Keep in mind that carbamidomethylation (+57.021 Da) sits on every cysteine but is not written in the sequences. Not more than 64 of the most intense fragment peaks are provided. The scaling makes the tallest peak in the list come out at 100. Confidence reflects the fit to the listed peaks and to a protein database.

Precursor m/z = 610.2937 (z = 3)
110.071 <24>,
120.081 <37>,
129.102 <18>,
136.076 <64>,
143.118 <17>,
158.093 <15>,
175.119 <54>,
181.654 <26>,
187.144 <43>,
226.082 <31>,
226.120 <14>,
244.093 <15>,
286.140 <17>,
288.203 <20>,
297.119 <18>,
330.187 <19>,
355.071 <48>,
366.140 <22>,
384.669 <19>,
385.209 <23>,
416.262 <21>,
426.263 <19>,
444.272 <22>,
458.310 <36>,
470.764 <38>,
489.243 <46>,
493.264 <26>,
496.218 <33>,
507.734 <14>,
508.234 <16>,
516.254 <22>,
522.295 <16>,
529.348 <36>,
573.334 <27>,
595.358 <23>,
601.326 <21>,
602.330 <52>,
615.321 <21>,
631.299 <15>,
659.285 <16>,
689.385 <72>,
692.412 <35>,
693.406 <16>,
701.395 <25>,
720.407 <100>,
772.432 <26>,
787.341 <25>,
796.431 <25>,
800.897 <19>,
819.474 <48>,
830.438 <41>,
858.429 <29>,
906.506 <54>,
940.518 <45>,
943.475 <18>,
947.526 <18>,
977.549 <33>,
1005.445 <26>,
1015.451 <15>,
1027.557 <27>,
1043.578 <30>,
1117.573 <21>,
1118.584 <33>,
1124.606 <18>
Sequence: M[Oxidation]IATTCDAEQYLAAVR (90%)
Mods: oxidation on M1
Calculated monoisotopic mass: 1827.8495 Da
Matched intensity: 14%
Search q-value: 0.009
Organism: Mycobacterium tuberculosis
Measured neutral mass: 1827.859 Da
Annotated peaks: {"immonium Y": 136.076, "y1-NH3": 158.093, "y1": 175.119, "y4": 416.262, "b5-H2O": 516.254, "y5": 529.348, "y6": 692.412, "y10-H2O": 1117.573}
Looks chimeric with: ENASVFDVALR (2+, m/z 610.82): b2 244.093, y2 288.203, y4 458.310, y5 573.334, y6 720.407, y7 819.474, y8 906.506

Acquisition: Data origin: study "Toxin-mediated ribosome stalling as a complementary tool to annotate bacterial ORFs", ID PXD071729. In terms of species, the sample is from Mycobacterium tuberculosis H37Rv. Proteolytic enzyme: trypsin. The data come from Orbitrap Eclipse.